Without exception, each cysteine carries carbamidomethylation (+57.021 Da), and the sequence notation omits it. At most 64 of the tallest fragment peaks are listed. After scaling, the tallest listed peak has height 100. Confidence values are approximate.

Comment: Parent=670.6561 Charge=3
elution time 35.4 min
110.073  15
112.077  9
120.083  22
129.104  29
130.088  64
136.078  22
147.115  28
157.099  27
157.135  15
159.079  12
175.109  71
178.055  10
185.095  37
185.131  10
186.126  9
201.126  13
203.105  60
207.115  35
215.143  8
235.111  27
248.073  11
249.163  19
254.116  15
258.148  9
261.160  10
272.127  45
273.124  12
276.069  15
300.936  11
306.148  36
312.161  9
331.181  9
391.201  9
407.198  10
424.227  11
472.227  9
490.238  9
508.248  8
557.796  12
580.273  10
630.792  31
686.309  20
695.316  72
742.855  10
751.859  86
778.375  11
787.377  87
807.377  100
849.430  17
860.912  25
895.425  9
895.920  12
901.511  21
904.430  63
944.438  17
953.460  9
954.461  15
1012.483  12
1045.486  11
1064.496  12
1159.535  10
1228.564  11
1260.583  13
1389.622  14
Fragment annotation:
147.115 y1 +K
807.377 y7
944.438 y8 +H
1045.486 y9 +T
1159.535 y10 +N
580.273 y10++
1260.583 y11 +T
630.792 y11++
1389.622 y12 +E
695.316 y12++
751.859 y13++ +I
787.377 y14++ +A
860.912 y15++ +F
904.430 y16++ +S
203.105 b2 +TT
508.248 b5 +SFA
129.104 y1-H2O
130.088 y1-NH3
258.148 y2-NH3
686.309 y12-H2O++
742.855 y13-H2O++
778.375 y14-H2O++
895.425 y16-H2O++
895.920 y16-NH3++
185.095 b2-H2O
272.127 b3-H2O
490.238 b5-H2O
175.109 a2
157.135 int. AI-CO
185.131 int. AI
207.115 int. SF-CO
235.111 int. SF
306.148 int. SFA
407.198 int. TSFA
110.073 imm(H)
120.083 imm(F)
Shortlist:
#1 TTSFAIETNTHPCTSSQK, 0.99
Monoisotopic mass: 2008.9160 Da; Intensity explained: 76%; Bond coverage: 11 of 17; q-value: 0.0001; Protein match: Pyrroline-5-carboxylate reductase (proC, A0AAW9K0K0); Position in protein: 40-57; Species: Carnobacterium maltaromaticum; Order not shown by the fragments: P12-Q17

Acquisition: The sample was digested using trypsin. Mass spectrometer: Q Exactive HF-X. Fragmentation method: HCD.